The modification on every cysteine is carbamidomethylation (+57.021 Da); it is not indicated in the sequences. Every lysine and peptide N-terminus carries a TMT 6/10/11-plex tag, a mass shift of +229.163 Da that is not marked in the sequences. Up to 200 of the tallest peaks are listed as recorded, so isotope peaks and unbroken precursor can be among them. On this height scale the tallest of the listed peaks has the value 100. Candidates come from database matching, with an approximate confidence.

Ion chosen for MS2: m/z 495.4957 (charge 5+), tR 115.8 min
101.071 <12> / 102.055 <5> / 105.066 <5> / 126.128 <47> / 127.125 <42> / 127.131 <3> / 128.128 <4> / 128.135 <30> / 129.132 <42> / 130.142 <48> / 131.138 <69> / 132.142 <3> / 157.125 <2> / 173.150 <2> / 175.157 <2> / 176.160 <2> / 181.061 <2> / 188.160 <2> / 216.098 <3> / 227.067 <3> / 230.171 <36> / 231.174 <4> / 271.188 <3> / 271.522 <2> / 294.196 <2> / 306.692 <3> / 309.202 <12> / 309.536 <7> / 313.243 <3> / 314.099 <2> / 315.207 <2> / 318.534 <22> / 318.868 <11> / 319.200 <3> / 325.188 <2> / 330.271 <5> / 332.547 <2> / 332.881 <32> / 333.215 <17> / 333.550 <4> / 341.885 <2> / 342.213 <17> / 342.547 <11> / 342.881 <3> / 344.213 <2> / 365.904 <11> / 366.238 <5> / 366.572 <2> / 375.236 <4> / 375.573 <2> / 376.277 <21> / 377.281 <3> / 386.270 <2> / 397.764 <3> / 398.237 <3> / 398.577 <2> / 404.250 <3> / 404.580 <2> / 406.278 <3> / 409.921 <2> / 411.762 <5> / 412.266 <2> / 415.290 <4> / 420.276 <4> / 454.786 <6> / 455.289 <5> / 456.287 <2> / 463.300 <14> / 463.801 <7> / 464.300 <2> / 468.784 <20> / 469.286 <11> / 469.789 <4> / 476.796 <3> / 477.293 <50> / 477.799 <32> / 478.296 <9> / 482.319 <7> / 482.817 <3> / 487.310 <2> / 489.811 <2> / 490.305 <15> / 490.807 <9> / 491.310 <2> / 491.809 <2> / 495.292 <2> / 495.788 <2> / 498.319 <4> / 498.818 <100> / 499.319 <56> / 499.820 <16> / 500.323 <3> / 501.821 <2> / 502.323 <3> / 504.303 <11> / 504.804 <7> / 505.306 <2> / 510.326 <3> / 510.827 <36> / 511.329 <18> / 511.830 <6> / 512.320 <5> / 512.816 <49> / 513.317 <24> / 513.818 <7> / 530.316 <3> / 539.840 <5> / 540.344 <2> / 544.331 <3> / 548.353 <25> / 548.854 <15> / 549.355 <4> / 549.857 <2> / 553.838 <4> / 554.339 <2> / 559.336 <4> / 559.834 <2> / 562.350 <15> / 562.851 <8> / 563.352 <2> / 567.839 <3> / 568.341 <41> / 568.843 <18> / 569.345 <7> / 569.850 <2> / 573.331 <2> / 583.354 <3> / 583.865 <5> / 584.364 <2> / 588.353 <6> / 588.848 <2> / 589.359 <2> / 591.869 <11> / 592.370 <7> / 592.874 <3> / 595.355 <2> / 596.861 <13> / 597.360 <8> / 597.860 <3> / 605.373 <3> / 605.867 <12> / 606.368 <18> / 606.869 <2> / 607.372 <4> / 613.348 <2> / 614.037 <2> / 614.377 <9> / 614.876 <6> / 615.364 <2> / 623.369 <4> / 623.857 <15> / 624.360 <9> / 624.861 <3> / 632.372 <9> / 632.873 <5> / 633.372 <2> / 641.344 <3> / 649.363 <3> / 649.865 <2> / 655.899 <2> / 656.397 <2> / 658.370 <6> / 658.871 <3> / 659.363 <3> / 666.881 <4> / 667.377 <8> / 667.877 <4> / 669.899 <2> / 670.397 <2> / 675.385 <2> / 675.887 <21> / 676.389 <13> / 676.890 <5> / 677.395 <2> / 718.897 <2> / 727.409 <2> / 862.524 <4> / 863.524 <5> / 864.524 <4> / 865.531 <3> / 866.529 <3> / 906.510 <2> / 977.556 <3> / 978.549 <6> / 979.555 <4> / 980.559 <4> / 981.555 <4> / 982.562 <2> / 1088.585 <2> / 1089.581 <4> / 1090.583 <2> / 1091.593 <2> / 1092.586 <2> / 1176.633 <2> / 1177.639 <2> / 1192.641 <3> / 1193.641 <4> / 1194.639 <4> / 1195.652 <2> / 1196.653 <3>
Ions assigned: y1 +K = 376.28 | y3 +ET = 606.37 | y4^2 +K = 482.32 | y5^2 +G = 510.83 | y6^2 +D = 568.34 | y7^2 +Q = 632.37 | y8^2 +S = 675.89 | b1 +R = 386.27 | b3^2 +SR = 315.21 | b5^2 +PL = 420.28 | b6^2 +N = 477.29 | b6^3 = 318.53 | b7^2 +A = 512.82 | b7^3 = 342.21 | b8^2 +V = 562.35 | b8^3 = 375.24 | b9^2 +S = 605.87 | b9^3 = 404.25 | b10^2 +Q = 669.90 | b11^2 +D = 727.41 | b13^3 +GK = 623.37 | y3-18 = 588.35 | y5-18^2 = 501.82 | y6-18^2 = 559.34 | y7-17^2 = 623.86 | y8-18^2 = 666.88 | y8-17^2 = 667.38 | b3-17^2 = 306.69 | b5-17^2 = 411.76 | b6-17^2 = 468.78 | b7-17^2 = 504.30 | b8-17^2 = 553.84 | b9-18^2 = 596.86 | b11-17^2 = 718.90 | int(SQ) = 216.10 | int(PLN) = 325.19 | int(GK) = 415.29 | int(KE) = 487.31 | int(PLNAV) = 495.29 | int(DGK) = 530.32 | int(GKE) = 544.33 | int(QDGK) = 658.37 | int(DGKE) = 659.36 | imm Q = 101.07 | imm E = 102.06 | intact tag = 230.17 | reporter = 126.13 | reporter = 127.13 | reporter = 127.13 | reporter = 128.13 | reporter = 128.14 | reporter = 129.13 | reporter = 130.14 | reporter = 131.14 | reporter isotope = 132.14 | intact tag isotope = 231.17 | b6^3 isotope = 318.87 | b6^3 2nd isotope = 319.20 | b7^3 isotope = 342.55 | b7^3 2nd isotope = 342.88 | b8^3 isotope = 375.57 | y1 isotope = 377.28 | b9^3 isotope = 404.58 | b5-17^2 isotope = 412.27 | b6-17^2 isotope = 469.29 | b6-17^2 2nd isotope = 469.79 | y4^2 isotope = 482.82 | y5-18^2 isotope = 502.32 | b7-17^2 isotope = 504.80 | b7-17^2 2nd isotope = 505.31 | y5^2 isotope = 511.33 | y5^2 2nd isotope = 511.83 | b7^2 isotope = 513.32 | b7^2 2nd isotope = 513.82 | b8-17^2 isotope = 554.34 | y6-18^2 isotope = 559.83 | b8^2 isotope = 562.85 | b8^2 2nd isotope = 563.35 | y6^2 isotope = 568.84 | y6^2 2nd isotope = 569.35 | y6^2 3rd isotope = 569.85 | y3-18 isotope = 589.36 | b9-18^2 isotope = 597.36 | b9-18^2 2nd isotope = 597.86 | y3 isotope = 607.37 | y7-17^2 isotope = 624.36 | y7-17^2 2nd isotope = 624.86 | y7^2 isotope = 632.87 | y7^2 2nd isotope = 633.37 | y8-17^2 isotope = 667.88 | b10^2 isotope = 670.40 | y8^2 isotope = 676.39 | y8^2 2nd isotope = 676.89 | y8^2 3rd isotope = 677.40
Putative peptide: RSRPLNAVSQDGKETK
Certainty: 99%
Elemental formula: C97[13C]12H188N29[15N]3O32
Monoisotopic mass: 2472.4381 Da
Precursor mass error: +1.6 ppm
Share of listed intensity explained: 61%
Cleavages seen: 12 of 15
Neutral mass: 2472.442 Da

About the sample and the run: The biological source of the sample is Mus musculus. Recorded for this sample: strain: C3H/10T1/2; material: cell lysate; extract: 4xS1m aptamer RNA pulldown, RNase A eluate. Digest: trypsin. Spectra were acquired by HCD fragmentation; the instrument was LTQ Orbitrap Elite.